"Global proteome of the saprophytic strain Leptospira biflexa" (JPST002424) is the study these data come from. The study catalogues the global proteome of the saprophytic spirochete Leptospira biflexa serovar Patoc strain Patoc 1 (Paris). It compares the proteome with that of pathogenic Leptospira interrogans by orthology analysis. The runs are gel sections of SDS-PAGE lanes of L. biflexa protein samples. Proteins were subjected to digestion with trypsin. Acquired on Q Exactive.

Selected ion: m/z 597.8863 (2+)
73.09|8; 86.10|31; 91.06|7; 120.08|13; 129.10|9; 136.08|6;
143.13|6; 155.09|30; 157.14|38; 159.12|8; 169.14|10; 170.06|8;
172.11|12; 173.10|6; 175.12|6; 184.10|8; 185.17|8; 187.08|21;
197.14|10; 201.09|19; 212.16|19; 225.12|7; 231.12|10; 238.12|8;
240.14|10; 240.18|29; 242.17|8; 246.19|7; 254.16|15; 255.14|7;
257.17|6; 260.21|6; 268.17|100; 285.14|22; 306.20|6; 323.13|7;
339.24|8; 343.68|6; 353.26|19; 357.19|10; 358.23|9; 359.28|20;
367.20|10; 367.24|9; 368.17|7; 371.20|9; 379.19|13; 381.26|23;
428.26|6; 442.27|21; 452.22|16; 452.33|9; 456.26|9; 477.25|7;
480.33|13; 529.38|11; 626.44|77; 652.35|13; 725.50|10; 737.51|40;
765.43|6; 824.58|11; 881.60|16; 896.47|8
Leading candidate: LAEGVVPGIIVK, probability 99%
Mods: none
Formula: C56H99N13O15
Calculated monoisotopic mass: 1193.7384 Da
Precursor mass error: +16.5 ppm
Bond coverage: 7 of 11
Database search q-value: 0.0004
Matched peaks: 86.10: immonium L/I, 129.10: y(1)-H2O, 157.14: a(2), 246.19: y(2), 254.16: VPG internal, 268.17: PGI internal, 357.19: AEGV internal, 359.28: y(3), 367.24: VPGI internal, 371.20: b(4), 381.26: PGII internal, 480.33: PGIIV internal, 529.38: y(5), 626.44: y(6), 725.50: y(7), 824.58: y(8), 881.60: y(9)